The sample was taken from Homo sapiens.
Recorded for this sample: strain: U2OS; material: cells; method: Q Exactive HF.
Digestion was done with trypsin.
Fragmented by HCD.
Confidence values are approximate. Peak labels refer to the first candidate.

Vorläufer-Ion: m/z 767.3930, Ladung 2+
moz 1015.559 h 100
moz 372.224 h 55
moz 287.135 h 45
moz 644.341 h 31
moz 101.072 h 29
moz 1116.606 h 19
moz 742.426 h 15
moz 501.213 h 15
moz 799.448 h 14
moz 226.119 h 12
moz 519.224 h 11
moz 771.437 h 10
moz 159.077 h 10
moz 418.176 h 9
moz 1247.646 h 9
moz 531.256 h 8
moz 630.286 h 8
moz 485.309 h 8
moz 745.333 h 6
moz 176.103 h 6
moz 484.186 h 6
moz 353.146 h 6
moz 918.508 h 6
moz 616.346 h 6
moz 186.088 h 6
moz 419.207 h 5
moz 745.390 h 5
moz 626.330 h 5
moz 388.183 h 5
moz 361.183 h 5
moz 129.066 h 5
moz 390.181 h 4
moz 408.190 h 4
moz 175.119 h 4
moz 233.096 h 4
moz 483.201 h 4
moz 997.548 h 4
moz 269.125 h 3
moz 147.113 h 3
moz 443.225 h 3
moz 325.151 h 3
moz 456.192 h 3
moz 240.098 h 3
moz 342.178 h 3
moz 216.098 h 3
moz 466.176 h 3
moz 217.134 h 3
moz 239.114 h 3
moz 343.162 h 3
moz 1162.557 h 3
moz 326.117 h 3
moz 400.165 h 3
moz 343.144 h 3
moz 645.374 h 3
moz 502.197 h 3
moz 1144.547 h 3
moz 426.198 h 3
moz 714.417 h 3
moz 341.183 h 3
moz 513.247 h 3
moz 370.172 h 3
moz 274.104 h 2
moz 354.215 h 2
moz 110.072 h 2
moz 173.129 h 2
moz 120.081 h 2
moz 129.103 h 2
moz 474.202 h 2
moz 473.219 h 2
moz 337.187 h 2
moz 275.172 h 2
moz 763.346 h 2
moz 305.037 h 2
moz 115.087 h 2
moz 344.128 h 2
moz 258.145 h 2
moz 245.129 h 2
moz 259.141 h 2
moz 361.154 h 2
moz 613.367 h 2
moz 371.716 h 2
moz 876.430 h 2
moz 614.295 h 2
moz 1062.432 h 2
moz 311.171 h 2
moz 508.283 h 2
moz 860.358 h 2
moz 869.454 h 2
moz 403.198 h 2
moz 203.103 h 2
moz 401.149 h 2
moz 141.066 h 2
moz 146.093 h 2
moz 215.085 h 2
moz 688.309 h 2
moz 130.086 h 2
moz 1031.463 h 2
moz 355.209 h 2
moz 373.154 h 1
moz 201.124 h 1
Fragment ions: y_9 = 1015.559, y_3 = 372.224, b_3 = 287.135, internal PFGTQI = 644.341, immonium Q = 101.072, y_10 = 1116.606, b_5-H2O = 501.213, internal PQ = 226.119, b_5 = 519.224, y_7 = 771.437, b_2 = 159.077, b_4 = 418.176, y_11 = 1247.646, internal PFGTQ = 531.256, y_4 = 485.309, b_7-H2O = 745.333, y_8 = 918.508, internal GQ = 186.088, a_4 = 390.181, internal MT = 233.096, y_9-H2O = 997.548, b_3-H2O = 269.125, y_1 = 147.113, internal PF-CO = 217.134, b_11 = 1162.557, b_4-H2O = 400.165, internal QMT-H2O = 343.144, b_5-NH3 = 502.197, b_11-H2O = 1144.547, y_6 = 714.417, y_3-H2O = 354.215, immonium F = 120.081, y_1-H2O = 129.103, y_2 = 275.172, b_7 = 763.346, y_2-NH3 = 258.145, internal PF = 245.129, a_3 = 259.141, internal QMT = 361.154, y_5 = 613.367, y_9^2 = 508.283, internal TPFG = 403.198, b_4-NH3 = 401.149, b_2-H2O = 141.066, internal MT-H2O = 215.085, y_1-NH3 = 130.086, b_10-H2O = 1031.463
Ranked matches: {"TGQMTPFGTQIPQK": "99%"}
Monoisotopic mass: 1532.7657 Da
Error: +3.7 ppm
Protein: DNA excision repair protein ERCC-6 (ERCC6, Q03468)
Location: 242-255
Observed mass: 1532.771 Da
Residues the ladder does not order: T1-G2